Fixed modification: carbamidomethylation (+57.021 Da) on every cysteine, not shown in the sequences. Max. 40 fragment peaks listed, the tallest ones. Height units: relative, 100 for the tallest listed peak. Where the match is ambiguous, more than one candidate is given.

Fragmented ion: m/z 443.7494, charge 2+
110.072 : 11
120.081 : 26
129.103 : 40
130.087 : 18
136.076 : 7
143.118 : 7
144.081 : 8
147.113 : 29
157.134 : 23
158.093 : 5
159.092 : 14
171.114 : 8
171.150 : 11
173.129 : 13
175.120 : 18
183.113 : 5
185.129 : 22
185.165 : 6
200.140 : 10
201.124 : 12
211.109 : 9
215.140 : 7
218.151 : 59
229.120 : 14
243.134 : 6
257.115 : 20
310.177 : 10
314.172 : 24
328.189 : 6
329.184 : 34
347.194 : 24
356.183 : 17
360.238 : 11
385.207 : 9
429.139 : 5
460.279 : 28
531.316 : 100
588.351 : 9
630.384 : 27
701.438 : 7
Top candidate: [+27.9949]-DLVAIEAK - probable
Modified residues: formylation on the N-terminus
Monoisotopic mass: 885.4807 Da
Mass error: +3.9 ppm
Matched intensity: 76%
Bond coverage: 6 of 7
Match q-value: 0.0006
Observed mass: 885.484 Da
Explained peaks: 129.103 = y1-18 | 130.087 = y1-17 | 143.118 = internal VA-28 | 147.113 = y1 | 157.134 = internal AI-28 | 171.114 = internal VA | 185.129 = internal AI | 200.140 = y2-18 | 201.124 = y2-17 | 215.140 = internal IE-28 | 218.151 = y2 | 229.120 = a2 | 243.134 = internal IE | 257.115 = b2 | 314.172 = internal AIE | 328.189 = a3 | 329.184 = y3-18 | 347.194 = y3 | 356.183 = b3 | 385.207 = internal AIEA | 460.279 = y4 | 531.316 = y5 | 630.384 = y6

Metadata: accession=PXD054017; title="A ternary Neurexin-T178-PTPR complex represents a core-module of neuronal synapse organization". Organisms in this study: Mus musculus and Rattus norvegicus. Proteins were proteolysed with trypsin. Fragmentation by HCD.